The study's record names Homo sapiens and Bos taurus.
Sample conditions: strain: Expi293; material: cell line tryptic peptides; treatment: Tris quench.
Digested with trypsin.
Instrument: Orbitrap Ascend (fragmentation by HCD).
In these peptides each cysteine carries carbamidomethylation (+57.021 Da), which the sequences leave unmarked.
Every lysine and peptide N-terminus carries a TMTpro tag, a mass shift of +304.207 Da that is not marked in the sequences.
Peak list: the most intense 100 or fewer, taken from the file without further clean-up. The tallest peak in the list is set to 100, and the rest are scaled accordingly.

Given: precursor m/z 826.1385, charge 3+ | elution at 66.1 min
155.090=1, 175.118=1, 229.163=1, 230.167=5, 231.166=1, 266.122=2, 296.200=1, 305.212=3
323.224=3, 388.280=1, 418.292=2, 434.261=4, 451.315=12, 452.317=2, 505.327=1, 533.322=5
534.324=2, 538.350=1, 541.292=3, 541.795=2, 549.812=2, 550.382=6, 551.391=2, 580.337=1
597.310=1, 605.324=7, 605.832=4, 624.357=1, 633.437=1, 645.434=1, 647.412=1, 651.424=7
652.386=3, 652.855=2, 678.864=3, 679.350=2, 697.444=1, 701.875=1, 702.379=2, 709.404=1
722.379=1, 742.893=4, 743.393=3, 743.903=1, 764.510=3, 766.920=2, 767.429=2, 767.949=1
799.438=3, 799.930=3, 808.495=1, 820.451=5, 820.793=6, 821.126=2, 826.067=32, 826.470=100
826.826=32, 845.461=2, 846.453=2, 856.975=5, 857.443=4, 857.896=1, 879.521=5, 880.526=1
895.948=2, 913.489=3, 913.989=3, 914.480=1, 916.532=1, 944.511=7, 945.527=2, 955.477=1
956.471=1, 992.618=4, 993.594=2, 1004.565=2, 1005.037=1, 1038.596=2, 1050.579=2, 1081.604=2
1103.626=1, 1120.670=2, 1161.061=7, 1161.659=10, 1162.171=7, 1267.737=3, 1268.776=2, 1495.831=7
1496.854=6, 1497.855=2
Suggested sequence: EVPNTVHQFQLDITVK 90%
PTMs: only the fixed ones
Monoisotopic mass: 2475.3983 Da
Explained intensity: 29%
Bond coverage: 13 of 15
Neutral mass: 2475.394 Da
Order not fixed by the main ion series: P3-T5
Fragment assignments:
mz,ion
451.315,y1
651.424,y3
605.324,b8++
944.511,b6
550.382,y2
533.322,b2
820.451,parent-NH3+++
879.521,y5
992.618,y6
605.832,b8++ isotope
434.261,b1
742.893,b10++
678.864,b9++
913.989,b13++ isotope
541.292,b7++
743.393,b10++ isotope
913.489,b13++
1267.737,y8
764.510,y4
305.212,intact tag
799.438,b11++
452.317,y1 isotope
766.920,y10++
551.391,y2 isotope
1120.670,y7
845.461,b5
541.795,b7++ isotope
767.429,y10++ isotope
534.324,b2 isotope
1081.604,b7
1005.037,b15-NH3++
916.532,a6
955.477,b14-NH3++
880.526,y5 isotope
505.327,a2
633.437,y3-H2O